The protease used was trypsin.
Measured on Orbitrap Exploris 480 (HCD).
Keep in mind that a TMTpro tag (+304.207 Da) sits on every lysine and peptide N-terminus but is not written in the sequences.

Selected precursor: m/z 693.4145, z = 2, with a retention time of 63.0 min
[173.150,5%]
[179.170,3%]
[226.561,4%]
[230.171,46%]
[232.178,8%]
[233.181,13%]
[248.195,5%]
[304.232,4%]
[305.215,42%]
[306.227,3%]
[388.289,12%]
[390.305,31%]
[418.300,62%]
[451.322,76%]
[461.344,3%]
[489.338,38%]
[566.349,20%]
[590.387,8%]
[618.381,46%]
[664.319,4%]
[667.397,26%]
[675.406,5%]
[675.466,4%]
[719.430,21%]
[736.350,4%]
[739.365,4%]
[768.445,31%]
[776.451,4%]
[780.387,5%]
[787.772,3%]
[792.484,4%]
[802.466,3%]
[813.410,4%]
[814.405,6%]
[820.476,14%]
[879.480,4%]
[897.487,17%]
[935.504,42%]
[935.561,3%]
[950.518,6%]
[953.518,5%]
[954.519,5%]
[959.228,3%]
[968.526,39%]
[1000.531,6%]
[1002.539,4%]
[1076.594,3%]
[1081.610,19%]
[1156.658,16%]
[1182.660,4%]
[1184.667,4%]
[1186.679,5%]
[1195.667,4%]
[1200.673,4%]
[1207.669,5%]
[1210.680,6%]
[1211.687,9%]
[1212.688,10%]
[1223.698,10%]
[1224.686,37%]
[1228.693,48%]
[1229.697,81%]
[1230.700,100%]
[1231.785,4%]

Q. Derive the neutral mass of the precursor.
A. M = (m/z − 1.00728) × 2 = 1384.814 Da.

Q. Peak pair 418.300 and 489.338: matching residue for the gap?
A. Taking the difference yields 71.038, in agreement with alanine (A), residue mass 71.037.

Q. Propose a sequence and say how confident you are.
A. {"LAETTDK": "99%"}

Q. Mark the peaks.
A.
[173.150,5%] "n/a"
[179.170,3%] "n/a"
[226.561,4%] "n/a"
[230.171,46%] "n/a"
[232.178,8%] "n/a"
[233.181,13%] "n/a"
[248.195,5%] "n/a"
[304.232,4%] "n/a"
[305.215,42%] "tag ion"
[306.227,3%] "n/a"
[388.289,12%] "n/a"
[390.305,31%] "a1"
[418.300,62%] "b1"
[451.322,76%] "y1"
[461.344,3%] "a2"
[489.338,38%] "b2"
[566.349,20%] "y2"
[590.387,8%] "a3"
[618.381,46%] "b3"
[664.319,4%] "n/a"
[667.397,26%] "y3"
[675.406,5%] "n/a"
[675.466,4%] "n/a"
[719.430,21%] "b4"
[736.350,4%] "n/a"
[739.365,4%] "n/a"
[768.445,31%] "y4"
[776.451,4%] "n/a"
[780.387,5%] "n/a"
[787.772,3%] "n/a"
[792.484,4%] "a5"
[802.466,3%] "b5-H2O"
[813.410,4%] "n/a"
[814.405,6%] "n/a"
[820.476,14%] "b5"
[879.480,4%] "y5-H2O"
[897.487,17%] "y5"
[935.504,42%] "b6"
[935.561,3%] "n/a"
[950.518,6%] "y6-H2O"
[953.518,5%] "n/a"
[954.519,5%] "n/a"
[959.228,3%] "n/a"
[968.526,39%] "y6"
[1000.531,6%] "n/a"
[1002.539,4%] "n/a"
[1076.594,3%] "n/a"
[1081.610,19%] "n/a"
[1156.658,16%] "n/a"
[1182.660,4%] "n/a"
[1184.667,4%] "n/a"
[1186.679,5%] "n/a"
[1195.667,4%] "n/a"
[1200.673,4%] "n/a"
[1207.669,5%] "n/a"
[1210.680,6%] "n/a"
[1211.687,9%] "n/a"
[1212.688,10%] "n/a"
[1223.698,10%] "n/a"
[1224.686,37%] "n/a"
[1228.693,48%] "n/a"
[1229.697,81%] "n/a"
[1230.700,100%] "n/a"
[1231.785,4%] "n/a"

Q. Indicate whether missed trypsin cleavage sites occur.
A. Missed cleavages: none.

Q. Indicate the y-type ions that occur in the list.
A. y1, y2, y3, y4, y5 and y6.

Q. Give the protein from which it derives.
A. Tyrosine-protein phosphatase non-receptor type 11 (Ptpn11, P35235), residues 236 to 242.